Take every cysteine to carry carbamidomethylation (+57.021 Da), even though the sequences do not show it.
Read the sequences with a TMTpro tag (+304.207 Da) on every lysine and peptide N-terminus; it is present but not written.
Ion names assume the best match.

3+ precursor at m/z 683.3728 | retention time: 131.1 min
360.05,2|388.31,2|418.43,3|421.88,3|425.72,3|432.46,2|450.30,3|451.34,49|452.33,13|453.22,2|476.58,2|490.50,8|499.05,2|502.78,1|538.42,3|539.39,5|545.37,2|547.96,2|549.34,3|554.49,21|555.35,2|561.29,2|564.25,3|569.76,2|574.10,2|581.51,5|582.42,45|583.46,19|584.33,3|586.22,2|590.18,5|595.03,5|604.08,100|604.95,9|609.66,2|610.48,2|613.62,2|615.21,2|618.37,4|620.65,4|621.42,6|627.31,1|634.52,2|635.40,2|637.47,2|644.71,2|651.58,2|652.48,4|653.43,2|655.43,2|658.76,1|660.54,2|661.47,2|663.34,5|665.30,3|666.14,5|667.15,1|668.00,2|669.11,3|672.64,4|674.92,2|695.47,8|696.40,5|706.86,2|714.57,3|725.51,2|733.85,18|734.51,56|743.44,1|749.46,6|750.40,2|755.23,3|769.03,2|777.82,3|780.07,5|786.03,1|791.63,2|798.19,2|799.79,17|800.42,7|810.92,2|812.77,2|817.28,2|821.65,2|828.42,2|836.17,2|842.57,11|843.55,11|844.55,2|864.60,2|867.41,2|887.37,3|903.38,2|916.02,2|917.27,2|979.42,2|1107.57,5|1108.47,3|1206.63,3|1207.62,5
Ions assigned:
- b1, 418.43
- y1, 451.34
- y1 13C, 452.33
- b6++, 490.50
- b2, 549.34
- b7++, 554.49
- y2, 582.42
- y2 13C, 583.46
- b8++, 604.08
- y3, 695.47
- b10++, 733.85
- b4, 749.46
- b4 13C, 750.40
- b11++, 799.79
- y4, 842.57
- b5, 864.60
- b7, 1107.57
- b7 13C, 1108.47
- b8, 1206.63
First choice: IMAEDDQVFLMK, probability 0.99
Modifications: only the fixed ones | Monoisotopic mass: 2047.0979 Da | Error: -0.7 ppm | Intensity explained: 54% | Backbone bonds with an ion: 10 of 11 | Protein: Cytoplasmic dynein 1 light intermediate chain 1 (DYNC1LI1, Q9Y6G9) | Measured neutral mass: 2047.097 Da | Stretches of unproven order: A3-E4

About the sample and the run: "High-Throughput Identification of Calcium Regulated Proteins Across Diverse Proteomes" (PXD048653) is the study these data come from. Organism(s): Homo sapiens. Conditions of this sample: strain: HEK293T; material: cell lysate, soluble fraction after heating; treatment: thermal gradient 42-62 °C (PISA); fraction: 3. Proteolysis was carried out with trypsin. Data were collected with CID fragmentation on Orbitrap Eclipse. Low-resolution MS/MS; allow 0.5 m/z on fragment masses.